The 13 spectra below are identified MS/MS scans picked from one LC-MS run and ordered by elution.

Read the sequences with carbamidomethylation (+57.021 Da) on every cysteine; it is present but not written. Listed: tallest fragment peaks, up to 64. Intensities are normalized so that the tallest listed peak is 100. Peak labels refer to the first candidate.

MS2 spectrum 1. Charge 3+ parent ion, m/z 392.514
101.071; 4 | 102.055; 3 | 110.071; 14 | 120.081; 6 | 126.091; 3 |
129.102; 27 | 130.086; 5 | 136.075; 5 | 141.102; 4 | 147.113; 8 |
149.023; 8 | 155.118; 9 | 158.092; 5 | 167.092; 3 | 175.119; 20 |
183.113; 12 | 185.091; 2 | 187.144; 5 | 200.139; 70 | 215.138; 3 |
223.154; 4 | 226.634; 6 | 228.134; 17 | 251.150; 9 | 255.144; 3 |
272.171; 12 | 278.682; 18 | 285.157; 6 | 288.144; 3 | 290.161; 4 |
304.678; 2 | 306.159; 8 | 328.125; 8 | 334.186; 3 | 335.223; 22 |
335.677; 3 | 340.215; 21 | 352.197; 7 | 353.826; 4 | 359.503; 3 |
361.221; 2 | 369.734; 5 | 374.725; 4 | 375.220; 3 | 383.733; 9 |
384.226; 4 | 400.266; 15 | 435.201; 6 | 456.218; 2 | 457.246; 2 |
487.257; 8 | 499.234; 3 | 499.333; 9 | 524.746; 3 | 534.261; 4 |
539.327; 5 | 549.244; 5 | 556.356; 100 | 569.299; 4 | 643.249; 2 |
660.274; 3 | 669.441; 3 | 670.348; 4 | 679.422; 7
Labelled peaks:
* 175.119 = y1 +R
* 306.159 = y2 +M
* 435.201 = y3 +E
* 549.244 = y4 +N
* 251.150 = b2 +HL
* 352.197 = b3 +T
* 499.234 = b4 +M[Oxidation]
* 158.092 = y1-NH3
* 660.274 = y5-NH3
* 334.186 = b3-H2O
* 223.154 = a2
* 101.071 = immonium Q
* 102.055 = immonium E
* 110.071 = immonium H
Rank 1: HLTM[Oxidation]QNEMR
Certainty: 0.90
Likely also present: NLGVKPR [z=2] - b2 228.134, y2 272.171, b3 285.157, b4 384.226, y3 400.266, y4 499.333, y5 556.356, y6 669.441

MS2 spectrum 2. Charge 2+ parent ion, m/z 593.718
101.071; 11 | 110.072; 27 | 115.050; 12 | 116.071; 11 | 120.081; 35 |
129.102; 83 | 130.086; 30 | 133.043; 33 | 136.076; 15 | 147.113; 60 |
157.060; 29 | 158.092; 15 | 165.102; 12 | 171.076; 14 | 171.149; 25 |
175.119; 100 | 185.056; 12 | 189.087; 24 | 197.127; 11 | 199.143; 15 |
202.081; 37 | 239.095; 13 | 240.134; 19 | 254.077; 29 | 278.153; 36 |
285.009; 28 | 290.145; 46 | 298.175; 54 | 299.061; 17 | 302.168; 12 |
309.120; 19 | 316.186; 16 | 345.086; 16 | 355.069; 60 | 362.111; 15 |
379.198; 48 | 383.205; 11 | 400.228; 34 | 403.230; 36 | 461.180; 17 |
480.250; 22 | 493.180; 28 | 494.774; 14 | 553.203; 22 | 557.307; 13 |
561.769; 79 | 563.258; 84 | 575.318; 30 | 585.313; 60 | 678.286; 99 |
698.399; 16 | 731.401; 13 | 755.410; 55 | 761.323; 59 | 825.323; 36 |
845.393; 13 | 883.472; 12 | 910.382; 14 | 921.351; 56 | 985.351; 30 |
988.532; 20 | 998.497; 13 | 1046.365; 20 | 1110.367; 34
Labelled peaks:
* 175.119 = y1 +R
* 290.145 = y2 +D
* 403.230 = y3 +L
* 563.258 = y4 +C
* 678.286 = y5 +D
* 825.323 = y6 +M[Oxidation]
* 985.351 = y7 +C
* 493.180 = y7++
* 202.081 = b2 +SN
* 362.111 = b3 +C
* 158.092 = y1-NH3
* 761.323 = y6-CH4SO
* 921.351 = y7-CH4SO
* 461.180 = y7-CH4SO++
* 185.056 = b2-NH3
* 345.086 = b3-NH3
* 133.043 = immonium C(cam)
Rank 1: SNCM[Oxidation]DCLDR
Certainty: 0.99
Likely also present: STDQGLGQPQR [z=2] - b2 189.087, y3 400.228, y5 585.313, y7 755.410, y8 883.472, y9 998.497

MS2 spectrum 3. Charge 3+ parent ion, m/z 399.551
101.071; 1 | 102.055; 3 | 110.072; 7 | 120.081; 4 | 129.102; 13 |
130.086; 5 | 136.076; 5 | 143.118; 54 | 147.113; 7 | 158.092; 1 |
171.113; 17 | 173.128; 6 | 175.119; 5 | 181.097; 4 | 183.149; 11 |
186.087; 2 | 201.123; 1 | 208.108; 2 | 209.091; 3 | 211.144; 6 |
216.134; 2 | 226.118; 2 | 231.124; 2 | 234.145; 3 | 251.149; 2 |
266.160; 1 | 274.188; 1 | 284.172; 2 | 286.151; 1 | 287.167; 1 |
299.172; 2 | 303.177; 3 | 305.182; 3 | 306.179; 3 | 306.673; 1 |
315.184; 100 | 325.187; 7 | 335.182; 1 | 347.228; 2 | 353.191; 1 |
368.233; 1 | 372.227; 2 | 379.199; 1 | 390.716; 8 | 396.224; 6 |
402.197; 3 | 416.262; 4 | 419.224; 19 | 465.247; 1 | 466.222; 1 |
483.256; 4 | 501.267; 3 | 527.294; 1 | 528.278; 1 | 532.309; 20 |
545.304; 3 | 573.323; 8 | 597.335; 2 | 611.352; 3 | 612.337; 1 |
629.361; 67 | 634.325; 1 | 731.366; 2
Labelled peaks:
* 175.119 = y1 +R
* 303.177 = y2 +Q
* 416.262 = y3 +L
* 545.304 = y4 +E
* 731.366 = y6 +GE
* 216.134 = b2 +SK
* 353.191 = b3 +H
* 158.092 = y1-NH3
* 286.151 = y2-NH3
* 527.294 = y4-H2O
* 528.278 = y4-NH3
* 335.182 = b3-H2O
* 634.325 = b6-H2O
* 101.071 = immonium Q
* 102.055 = immonium E
* 110.072 = immonium H
Rank 1: SKHLGEELQR
Certainty: 0.90
Likely also present: AVPLNASK [z=2] - y1 147.113, b2 171.113, y2 234.145, y3 305.182, y4 419.224, y5 532.309, y6 629.361

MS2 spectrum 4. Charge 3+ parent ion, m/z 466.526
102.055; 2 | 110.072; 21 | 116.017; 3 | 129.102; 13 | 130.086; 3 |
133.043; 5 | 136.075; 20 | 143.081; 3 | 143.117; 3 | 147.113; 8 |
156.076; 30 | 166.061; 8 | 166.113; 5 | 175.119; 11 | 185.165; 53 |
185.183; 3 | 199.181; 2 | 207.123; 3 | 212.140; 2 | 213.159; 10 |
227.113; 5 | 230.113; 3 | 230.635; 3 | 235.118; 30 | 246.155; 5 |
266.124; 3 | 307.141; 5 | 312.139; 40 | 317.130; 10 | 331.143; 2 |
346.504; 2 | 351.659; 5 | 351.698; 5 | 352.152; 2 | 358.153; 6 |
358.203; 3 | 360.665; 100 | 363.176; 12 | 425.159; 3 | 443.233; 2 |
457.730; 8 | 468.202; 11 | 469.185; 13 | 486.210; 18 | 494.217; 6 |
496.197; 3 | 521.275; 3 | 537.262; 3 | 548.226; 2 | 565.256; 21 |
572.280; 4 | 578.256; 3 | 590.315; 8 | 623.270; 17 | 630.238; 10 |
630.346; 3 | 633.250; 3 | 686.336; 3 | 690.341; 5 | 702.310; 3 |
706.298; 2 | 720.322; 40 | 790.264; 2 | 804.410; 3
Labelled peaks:
* 147.113 = y1 +K
* 307.141 = y2 +C
* 630.238 = y4 +YC
* 790.264 = y5 +C
* 358.203 = b3 +KTQ
* 521.275 = b4 +Y
* 129.102 = y1-H2O
* 130.086 = y1-NH3
* 212.140 = b2-H2O
* 133.043 = immonium C(cam)
* 136.075 = immonium Y
Rank 1: KTQYSCYCCK
Certainty: 0.90

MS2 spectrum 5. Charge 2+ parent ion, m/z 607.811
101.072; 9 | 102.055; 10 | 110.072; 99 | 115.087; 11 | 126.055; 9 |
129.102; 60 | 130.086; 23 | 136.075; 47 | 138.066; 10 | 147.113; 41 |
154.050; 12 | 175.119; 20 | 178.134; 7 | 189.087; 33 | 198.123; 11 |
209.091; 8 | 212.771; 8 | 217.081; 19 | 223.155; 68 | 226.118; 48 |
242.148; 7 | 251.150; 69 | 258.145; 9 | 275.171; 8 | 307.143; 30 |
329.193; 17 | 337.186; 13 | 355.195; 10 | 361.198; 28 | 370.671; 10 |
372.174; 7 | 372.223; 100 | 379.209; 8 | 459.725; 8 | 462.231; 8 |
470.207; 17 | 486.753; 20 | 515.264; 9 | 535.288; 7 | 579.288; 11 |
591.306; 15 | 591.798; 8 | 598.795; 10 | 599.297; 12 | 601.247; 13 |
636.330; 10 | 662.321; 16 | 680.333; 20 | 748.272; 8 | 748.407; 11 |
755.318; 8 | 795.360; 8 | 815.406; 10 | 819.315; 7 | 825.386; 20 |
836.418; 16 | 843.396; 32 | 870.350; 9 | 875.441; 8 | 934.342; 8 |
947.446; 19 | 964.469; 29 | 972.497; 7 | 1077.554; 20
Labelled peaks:
* 147.113 = y1 +K
* 275.171 = y2 +Q
* 372.223 = y3 +P
* 535.288 = y4 +Y
* 636.330 = y5 +T
* 836.418 = y7 +AE
* 964.469 = y8 +Q
* 1077.554 = y9 +L
* 251.150 = b2 +HL
* 379.209 = b3 +Q
* 579.288 = b5 +AE
* 680.333 = b6 +T
* 843.396 = b7 +Y
* 129.102 = y1-H2O
* 130.086 = y1-NH3
* 258.145 = y2-NH3
* 355.195 = y3-NH3
* 947.446 = y8-NH3
* 361.198 = b3-H2O
* 662.321 = b6-H2O
* 825.386 = b7-H2O
* 223.155 = a2
* 815.406 = a7
* 598.795 = precursor-H2O++
* 599.297 = precursor-NH3++
* 198.123 = internal PQ-CO
* 226.118 = internal PQ
* 242.148 = internal LQ
* 101.072 = immonium Q
* 102.055 = immonium E
* 110.072 = immonium H
* 136.075 = immonium Y
Rank 1: HLQAETYPQK
Certainty: 0.99
Likely also present: SENKNEGQDAM[Oxidation]MYCK [z=3] - b2 217.081, y2 307.143, y3 470.207, y4 601.247, y6 819.315, y7 934.342

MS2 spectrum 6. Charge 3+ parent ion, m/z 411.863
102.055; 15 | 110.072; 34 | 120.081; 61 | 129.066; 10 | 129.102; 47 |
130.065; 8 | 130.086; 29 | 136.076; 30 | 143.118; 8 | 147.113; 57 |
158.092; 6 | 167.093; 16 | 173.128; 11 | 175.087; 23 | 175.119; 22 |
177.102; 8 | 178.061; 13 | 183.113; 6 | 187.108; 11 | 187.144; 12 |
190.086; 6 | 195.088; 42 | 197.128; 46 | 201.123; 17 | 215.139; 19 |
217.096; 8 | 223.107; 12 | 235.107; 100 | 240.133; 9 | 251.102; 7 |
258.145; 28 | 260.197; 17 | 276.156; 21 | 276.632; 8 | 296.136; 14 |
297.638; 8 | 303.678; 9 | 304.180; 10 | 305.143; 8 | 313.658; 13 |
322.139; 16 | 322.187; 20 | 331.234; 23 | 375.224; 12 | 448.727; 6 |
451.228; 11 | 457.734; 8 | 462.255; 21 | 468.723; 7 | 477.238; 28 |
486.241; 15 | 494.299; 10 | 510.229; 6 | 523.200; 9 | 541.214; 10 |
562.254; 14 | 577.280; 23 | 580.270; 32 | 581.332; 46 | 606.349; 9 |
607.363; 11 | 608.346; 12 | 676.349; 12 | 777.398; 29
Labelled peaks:
* 147.113 = y1 +K
* 276.156 = y2 +E
* 375.224 = y3 +V
* 462.255 = y4 +S
* 577.280 = y5 +D
* 676.349 = y6 +V
* 777.398 = y7 +T
* 457.734 = y8++ +H
* 486.241 = y9++ +G
* 129.102 = y1-H2O
* 130.086 = y1-NH3
* 258.145 = y2-H2O
* 448.727 = y8-H2O++
* 477.238 = y9-H2O++
* 235.107 = a2
* 296.136 = internal GHT
* 102.055 = immonium E
* 110.072 = immonium H
* 120.081 = immonium F
Rank 1: DFGHTVDSVEK
Certainty: 0.99

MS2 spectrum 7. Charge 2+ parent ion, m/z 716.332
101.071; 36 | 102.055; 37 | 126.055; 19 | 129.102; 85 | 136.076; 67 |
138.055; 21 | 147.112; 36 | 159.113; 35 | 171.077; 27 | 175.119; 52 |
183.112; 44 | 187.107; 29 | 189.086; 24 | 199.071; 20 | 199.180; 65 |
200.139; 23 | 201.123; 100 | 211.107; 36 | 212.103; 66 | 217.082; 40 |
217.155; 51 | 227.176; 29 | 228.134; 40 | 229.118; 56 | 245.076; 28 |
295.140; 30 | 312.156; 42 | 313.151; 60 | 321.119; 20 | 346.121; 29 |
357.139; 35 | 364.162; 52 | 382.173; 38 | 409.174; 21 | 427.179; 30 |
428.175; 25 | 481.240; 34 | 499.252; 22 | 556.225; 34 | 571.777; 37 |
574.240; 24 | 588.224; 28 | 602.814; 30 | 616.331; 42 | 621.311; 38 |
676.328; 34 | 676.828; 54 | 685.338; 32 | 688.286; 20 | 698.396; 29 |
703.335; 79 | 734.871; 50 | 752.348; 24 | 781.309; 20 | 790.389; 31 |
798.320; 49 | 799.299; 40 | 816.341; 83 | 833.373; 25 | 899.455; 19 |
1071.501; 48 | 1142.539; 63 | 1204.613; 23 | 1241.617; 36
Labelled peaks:
* 217.155 = y2 +VV
* 616.331 = y6
* 229.118 = b2 +EV
* 574.240 = b5 +TDE
* 688.286 = b6 +N
* 816.341 = b7 +Q
* 211.107 = b2-H2O
* 312.156 = b3-H2O
* 427.179 = b4-H2O
* 556.225 = b5-H2O
* 798.320 = b7-H2O
* 799.299 = b7-NH3
* 102.055 = a1
* 201.123 = a2
* 295.140 = internal PNT-H2O
* 313.151 = internal PNT
* 499.252 = internal PNTSV
* 101.071 = immonium Q
Rank 1: EVTDENQPNTSVV
Certainty: 0.90

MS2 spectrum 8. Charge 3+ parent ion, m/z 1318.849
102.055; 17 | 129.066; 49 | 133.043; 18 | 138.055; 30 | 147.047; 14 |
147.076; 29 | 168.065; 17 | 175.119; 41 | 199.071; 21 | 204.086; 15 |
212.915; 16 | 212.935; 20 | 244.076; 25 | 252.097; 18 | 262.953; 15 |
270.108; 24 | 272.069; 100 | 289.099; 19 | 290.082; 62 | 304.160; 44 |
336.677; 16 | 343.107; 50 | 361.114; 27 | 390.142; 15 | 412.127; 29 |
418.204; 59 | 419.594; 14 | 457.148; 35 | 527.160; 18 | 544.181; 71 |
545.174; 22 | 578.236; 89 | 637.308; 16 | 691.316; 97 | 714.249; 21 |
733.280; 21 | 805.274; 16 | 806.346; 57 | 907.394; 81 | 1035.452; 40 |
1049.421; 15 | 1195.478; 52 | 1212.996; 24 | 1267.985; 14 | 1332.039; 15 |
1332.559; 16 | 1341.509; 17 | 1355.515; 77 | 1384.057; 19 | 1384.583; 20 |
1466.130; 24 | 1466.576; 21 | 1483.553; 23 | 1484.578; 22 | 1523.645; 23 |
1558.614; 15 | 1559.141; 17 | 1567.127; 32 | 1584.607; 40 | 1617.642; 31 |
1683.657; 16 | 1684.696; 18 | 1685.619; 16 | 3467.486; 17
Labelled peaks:
* 175.119 = y1 +R
* 304.160 = y2 +E
* 418.204 = y3 +N
* 578.236 = y4 +C
* 691.316 = y5 +L
* 806.346 = y6 +D
* 907.394 = y7 +T
* 1035.452 = y8 +Q
* 1195.478 = y9 +C
* 1355.515 = y10 +C
* 1483.553 = y11 +Q
* 1584.607 = y12 +T
* 1683.657 = y13 +V
* 1384.057 = y24++
* 290.082 = b2 +EC
* 361.114 = b3 +A
* 733.280 = y11-H2O++
* 1332.039 = y23-NH3++
* 272.069 = b2-H2O
* 343.107 = b3-H2O
* 457.148 = b4-H2O
* 544.181 = b5-H2O
* 545.174 = b5-NH3
* 805.274 = b7-H2O
* 102.055 = a1
* 390.142 = internal TQC
* 133.043 = immonium C(cam)
Rank 1: ECANSCTSDYSQQGHVSSGSEVTQCCQTDLCNER
Certainty: 0.90

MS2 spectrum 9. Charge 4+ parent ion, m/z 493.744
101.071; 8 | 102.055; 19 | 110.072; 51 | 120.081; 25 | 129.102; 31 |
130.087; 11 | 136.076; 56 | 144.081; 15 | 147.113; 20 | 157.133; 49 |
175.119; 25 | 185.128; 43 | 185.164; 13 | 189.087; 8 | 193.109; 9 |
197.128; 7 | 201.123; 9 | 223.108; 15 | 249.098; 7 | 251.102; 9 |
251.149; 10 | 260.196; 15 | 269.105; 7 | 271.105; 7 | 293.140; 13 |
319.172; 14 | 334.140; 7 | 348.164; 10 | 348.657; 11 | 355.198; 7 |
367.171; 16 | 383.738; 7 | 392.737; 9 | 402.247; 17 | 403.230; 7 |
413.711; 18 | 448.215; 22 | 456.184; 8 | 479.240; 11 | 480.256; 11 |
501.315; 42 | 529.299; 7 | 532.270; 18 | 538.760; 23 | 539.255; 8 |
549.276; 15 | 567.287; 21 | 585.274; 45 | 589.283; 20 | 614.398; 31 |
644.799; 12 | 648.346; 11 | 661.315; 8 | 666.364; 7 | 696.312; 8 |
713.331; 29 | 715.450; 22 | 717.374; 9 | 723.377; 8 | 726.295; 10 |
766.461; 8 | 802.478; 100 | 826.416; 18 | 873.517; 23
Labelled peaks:
* 175.119 = y1 +R
* 319.172 = y3 +SG
* 448.215 = y4 +E
* 585.274 = y5 +H
* 293.140 = y5++
* 713.331 = y6 +Q
* 826.416 = y7 +L
* 413.711 = y7++
* 538.760 = y9++ +SY
* 589.283 = y10++ +T
* 367.171 = b3 +TQH
* 480.256 = b4 +L
* 567.287 = b5 +S
* 696.312 = y6-NH3
* 348.164 = y6-H2O++
* 348.657 = y6-NH3++
* 644.799 = y11-H2O++
* 549.276 = b5-H2O
* 648.346 = b6-H2O
* 101.071 = immonium Q
* 102.055 = immonium E
* 110.072 = immonium H
* 136.076 = immonium Y
Rank 1: TQHLSVETSYLQHESGR
Certainty: 0.99
Likely also present: LASTLVQVR [z=2] - b2 185.128, y3 402.247, y4 501.315, y5 614.398, y6 715.450, y7 802.478, y8 873.517

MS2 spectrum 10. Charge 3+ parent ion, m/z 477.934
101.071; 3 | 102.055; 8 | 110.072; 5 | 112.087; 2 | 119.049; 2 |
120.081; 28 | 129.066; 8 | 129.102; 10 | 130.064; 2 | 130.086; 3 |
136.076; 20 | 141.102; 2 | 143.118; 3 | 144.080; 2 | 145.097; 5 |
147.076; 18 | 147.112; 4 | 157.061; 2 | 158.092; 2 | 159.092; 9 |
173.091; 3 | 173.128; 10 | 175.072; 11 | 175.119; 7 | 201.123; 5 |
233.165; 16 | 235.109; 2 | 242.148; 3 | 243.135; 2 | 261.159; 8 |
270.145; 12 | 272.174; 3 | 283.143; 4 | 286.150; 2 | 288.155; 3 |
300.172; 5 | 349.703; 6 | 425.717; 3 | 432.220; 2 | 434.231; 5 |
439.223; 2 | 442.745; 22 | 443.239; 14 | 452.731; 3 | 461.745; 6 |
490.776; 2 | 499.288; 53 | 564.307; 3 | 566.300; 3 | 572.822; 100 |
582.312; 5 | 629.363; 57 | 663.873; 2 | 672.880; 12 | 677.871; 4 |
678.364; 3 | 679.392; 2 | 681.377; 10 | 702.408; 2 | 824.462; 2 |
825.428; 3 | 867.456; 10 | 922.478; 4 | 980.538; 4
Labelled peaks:
* 175.119 = y1 +R
* 443.239 = y4 +PNG
* 300.172 = y5++ +R
* 349.703 = y6++ +V
* 442.745 = y7++ +W
* 499.288 = y8++ +L
* 572.822 = y9++ +F
* 629.363 = y10++ +L
* 672.880 = y11++ +S
* 175.072 = b2 +SS
* 288.155 = b3 +L
* 158.092 = y1-NH3
* 582.312 = y5-NH3
* 681.377 = y6-NH3
* 867.456 = y7-NH3
* 434.231 = y7-NH3++
* 980.538 = y8-NH3
* 490.776 = y8-NH3++
* 564.307 = y9-NH3++
* 663.873 = y11-H2O++
* 157.061 = b2-H2O
* 270.145 = b3-H2O
* 147.076 = a2
* 173.128 = internal SL-CO
* 201.123 = internal SL
* 233.165 = internal LF-CO
* 261.159 = internal LF
* 112.087 = immonium R-NH3
* 120.081 = immonium F
* 159.092 = immonium W
Rank 1: SSLFLWVRPNGR
Certainty: 0.99

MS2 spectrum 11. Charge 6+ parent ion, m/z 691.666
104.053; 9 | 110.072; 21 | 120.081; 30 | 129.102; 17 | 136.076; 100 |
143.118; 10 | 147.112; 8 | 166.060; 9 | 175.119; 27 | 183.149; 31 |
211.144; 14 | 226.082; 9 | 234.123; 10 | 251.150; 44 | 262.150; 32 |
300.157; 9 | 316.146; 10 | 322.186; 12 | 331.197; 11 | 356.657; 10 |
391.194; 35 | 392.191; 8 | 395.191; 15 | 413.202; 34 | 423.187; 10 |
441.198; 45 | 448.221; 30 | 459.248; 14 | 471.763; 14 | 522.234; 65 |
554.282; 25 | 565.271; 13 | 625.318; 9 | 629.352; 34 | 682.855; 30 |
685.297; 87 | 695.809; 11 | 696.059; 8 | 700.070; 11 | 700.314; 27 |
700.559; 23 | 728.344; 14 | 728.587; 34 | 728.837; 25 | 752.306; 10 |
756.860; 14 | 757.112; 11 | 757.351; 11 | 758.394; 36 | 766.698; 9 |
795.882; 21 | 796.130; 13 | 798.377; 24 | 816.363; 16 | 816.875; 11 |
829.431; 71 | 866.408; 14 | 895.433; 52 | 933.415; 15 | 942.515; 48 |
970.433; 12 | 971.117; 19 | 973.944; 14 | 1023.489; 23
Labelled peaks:
* 175.119 = y1 +R
* 262.150 = y2 +S
* 391.194 = y3 +E
* 522.234 = y4 +M
* 685.297 = y5 +Y
* 798.377 = y6 +L
* 895.433 = y7 +P
* 448.221 = y7++
* 1023.489 = y9 +GA
* 251.150 = b2 +LH
* 565.271 = b5 +GEQ
* 356.657 = b6++ +M[Oxidation]
* 816.363 = b15++
* 973.944 = b18++ +VTD
* 183.149 = internal PL-CO
* 211.144 = internal PL
* 104.053 = immonium M
* 110.072 = immonium H
* 120.081 = immonium F
* 136.076 = immonium Y
Rank 1: LHGEQM[Oxidation]ASYFGHSVAVTDVNGDGRHDLLVGAPLYMESR
Certainty: 0.90

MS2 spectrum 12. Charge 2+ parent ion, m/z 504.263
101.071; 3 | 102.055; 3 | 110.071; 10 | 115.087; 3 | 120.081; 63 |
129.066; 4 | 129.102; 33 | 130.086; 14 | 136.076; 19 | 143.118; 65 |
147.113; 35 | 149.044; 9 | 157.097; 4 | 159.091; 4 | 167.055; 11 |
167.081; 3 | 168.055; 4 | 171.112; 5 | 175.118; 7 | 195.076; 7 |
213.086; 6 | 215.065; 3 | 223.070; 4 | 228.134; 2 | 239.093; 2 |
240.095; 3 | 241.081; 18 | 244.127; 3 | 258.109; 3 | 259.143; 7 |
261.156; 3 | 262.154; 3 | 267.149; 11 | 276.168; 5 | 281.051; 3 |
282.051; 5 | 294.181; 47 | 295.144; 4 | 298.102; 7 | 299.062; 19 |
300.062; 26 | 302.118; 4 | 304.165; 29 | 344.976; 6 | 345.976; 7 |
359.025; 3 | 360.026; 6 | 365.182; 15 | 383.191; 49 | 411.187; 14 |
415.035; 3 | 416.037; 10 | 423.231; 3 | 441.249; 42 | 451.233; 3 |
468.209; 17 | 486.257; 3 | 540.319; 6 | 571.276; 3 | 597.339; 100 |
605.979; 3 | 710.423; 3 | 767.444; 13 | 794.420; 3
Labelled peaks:
* 147.113 = y1 +K
* 294.181 = y2 +F
* 441.249 = y3 +F
* 540.319 = y4 +V
* 597.339 = y5 +G
* 710.423 = y6 +I
* 767.444 = y7 +G
* 241.081 = b2 +[Gln->pyro-Glu]-QE
* 298.102 = b3 +G
* 411.187 = b4 +I
* 468.209 = b5 +G
* 129.102 = y1-H2O
* 130.086 = y1-NH3
* 276.168 = y2-H2O
* 223.070 = b2-H2O
* 213.086 = a2
* 383.191 = a4
* 143.118 = internal GI-CO
* 157.097 = internal GV
* 171.112 = internal GI
* 228.134 = internal GIG
* 267.149 = internal FF-CO
* 295.144 = internal FF
* 304.165 = internal GVF
* 451.233 = internal GVFF
* 101.071 = immonium Q
* 102.055 = immonium E
* 120.081 = immonium F
Rank 1: [Gln->pyro-Glu]-QEGIGVFFK
Certainty: 0.99

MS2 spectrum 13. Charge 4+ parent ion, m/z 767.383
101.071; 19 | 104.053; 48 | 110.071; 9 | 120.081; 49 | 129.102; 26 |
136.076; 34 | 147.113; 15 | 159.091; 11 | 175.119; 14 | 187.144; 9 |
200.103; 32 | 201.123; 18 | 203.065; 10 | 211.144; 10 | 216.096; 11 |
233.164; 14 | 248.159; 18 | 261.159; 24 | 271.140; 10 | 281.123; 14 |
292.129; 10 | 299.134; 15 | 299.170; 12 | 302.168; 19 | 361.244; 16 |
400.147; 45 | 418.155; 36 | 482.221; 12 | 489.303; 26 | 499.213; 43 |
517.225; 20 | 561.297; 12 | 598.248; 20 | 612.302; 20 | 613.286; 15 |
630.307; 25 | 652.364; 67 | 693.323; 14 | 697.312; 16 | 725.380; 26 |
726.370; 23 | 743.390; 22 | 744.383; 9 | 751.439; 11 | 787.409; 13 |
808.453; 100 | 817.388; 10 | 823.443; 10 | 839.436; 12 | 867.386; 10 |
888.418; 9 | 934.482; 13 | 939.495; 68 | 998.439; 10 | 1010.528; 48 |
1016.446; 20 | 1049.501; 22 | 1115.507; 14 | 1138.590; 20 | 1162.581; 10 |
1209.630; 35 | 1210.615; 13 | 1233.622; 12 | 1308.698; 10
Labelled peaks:
* 147.113 = y1 +K
* 248.159 = y2 +T
* 361.244 = y3 +L
* 489.303 = y5 +GA
* 652.364 = y6 +Y
* 751.439 = y7 +V
* 808.453 = y8 +G
* 939.495 = y9 +M
* 1010.528 = y10 +A
* 1209.630 = y12 +AQ
* 1308.698 = y13 +V
* 203.065 = b2 +DS
* 418.155 = b4 +NT
* 517.225 = b5 +V
* 630.307 = b6 +L
* 743.390 = b7 +L
* 129.102 = y1-H2O
* 400.147 = b4-H2O
* 499.213 = b5-H2O
* 612.302 = b6-H2O
* 613.286 = b6-NH3
* 725.380 = b7-H2O
* 726.370 = b7-NH3
* 200.103 = internal AQ
* 201.123 = internal TV
* 211.144 = internal LP
* 216.096 = internal NT
* 271.140 = internal AQA
* 281.123 = internal PSN-H2O
* 292.129 = internal YGA
* 299.134 = internal PSN
* 299.170 = internal VAQ
* 598.248 = internal PSNPSD
* 101.071 = immonium Q
* 104.053 = immonium M
* 136.076 = immonium Y
Rank 1: DSNTVLLPSNPSDVTSMVAQAMGVYGALTK
Certainty: 0.99

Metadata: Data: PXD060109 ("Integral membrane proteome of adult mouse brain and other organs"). Sample organism: Mus musculus. Recorded for this sample: genotype: wild type; material: spleen; extract: integral membrane fraction (carbonate-extracted); time: adult. Cleaved with trypsin.